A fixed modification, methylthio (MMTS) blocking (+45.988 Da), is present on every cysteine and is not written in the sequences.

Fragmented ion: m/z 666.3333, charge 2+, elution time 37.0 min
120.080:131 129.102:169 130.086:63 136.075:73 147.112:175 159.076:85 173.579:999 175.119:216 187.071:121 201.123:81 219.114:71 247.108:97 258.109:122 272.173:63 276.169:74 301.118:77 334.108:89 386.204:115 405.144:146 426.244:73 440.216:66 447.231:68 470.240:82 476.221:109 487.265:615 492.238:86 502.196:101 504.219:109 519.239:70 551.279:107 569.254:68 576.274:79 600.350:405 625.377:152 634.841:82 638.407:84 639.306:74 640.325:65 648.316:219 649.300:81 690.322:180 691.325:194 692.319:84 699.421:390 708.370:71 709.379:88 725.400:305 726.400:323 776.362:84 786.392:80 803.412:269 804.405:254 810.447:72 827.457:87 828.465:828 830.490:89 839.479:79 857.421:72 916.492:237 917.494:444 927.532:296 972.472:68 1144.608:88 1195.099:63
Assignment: AGEM[+15.9949]VEVLPSQR, 99%
Monoisotopic mass: 1330.6551 Da
Cleavages seen: 7 of 11
Source protein: SEC14-like protein 4 (Sec14l4, Q8R0F9)
Protein's organism: Mus musculus
Neutral mass: 1330.652 Da
Residues whose order the peaks leave open: A1-E3, P9-Q11
Interpreted peaks:
- 175.12: y1
- 258.11: b3
- 334.11: internal GEM[+15.9949]
- 405.14: b4
- 440.22: b5-CH4SO
- 470.24: y4-NH3
- 476.22: a5
- 487.27: y4
- 504.22: b5
- 600.35: y5
- 699.42: y6
- 810.45: y7-H2O
- 828.47: y7
- 927.53: y8
Further peaks fit a co-eluting peptide: GEGGILINSQGER (2+, m/z 665.34): b2 187.07, b4 301.12, y5 576.27, y6 690.32, y8 916.49

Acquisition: Sample: Mus musculus. Sample details: material: lacrimal gland; strain: BALB/c; health: healthy control; time: 38 weeks of age; extract: urea lysate, S-Trap tryptic digest. Proteolytic enzyme: trypsin. Instrument = Orbitrap Fusion ETD; fragmentation = HCD.